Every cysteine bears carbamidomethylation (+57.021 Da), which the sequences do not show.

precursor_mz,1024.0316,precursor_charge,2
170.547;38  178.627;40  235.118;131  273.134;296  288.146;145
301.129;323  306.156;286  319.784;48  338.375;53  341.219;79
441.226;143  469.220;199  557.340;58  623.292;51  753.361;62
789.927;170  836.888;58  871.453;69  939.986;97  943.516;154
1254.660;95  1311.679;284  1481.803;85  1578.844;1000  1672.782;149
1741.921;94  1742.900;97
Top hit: APHYPGIGPVDESGIPTAIR (90%)
Theoretical neutral mass: 2046.0534 Da
Mass error: -2.3 ppm
Explained intensity: 86%
Cleavages seen: 9 of 19
From protein: Sorbin and SH3 domain-containing protein 2 (SORBS2, O94875)
Observed mass: 2046.049 Da
Order taken from the database: A1-P2, P9-D11, E12-I15, P16-R20
Peak labels: 557.340 = y5, 943.516 = y9, 1254.660 = y12, 1311.679 = y13, 1481.803 = y15, 1578.844 = y16, 789.927 = y16^2+, 1741.921 = y17, 871.453 = y17^2+, 939.986 = y18^2+, 306.156 = b3, 469.220 = b4, 623.292 = b6, 288.146 = b3-18, 441.226 = a4, 235.118 = internal PH, 273.134 = internal HY-28, 301.129 = internal HY

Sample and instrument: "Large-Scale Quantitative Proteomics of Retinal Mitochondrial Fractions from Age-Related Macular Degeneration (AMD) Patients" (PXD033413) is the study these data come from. This sample is of Homo sapiens origin. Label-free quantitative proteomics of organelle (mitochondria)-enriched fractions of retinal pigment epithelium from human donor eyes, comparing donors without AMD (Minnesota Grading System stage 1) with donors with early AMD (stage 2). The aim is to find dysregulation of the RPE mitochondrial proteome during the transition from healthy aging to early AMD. Sample details: material: retinal pigment epithelium, organelle-enriched fraction; clinical group: early AMD (Minnesota Grading System stage 2). The digestion used trypsin. Acquisition instrument: Orbitrap Fusion Lumos.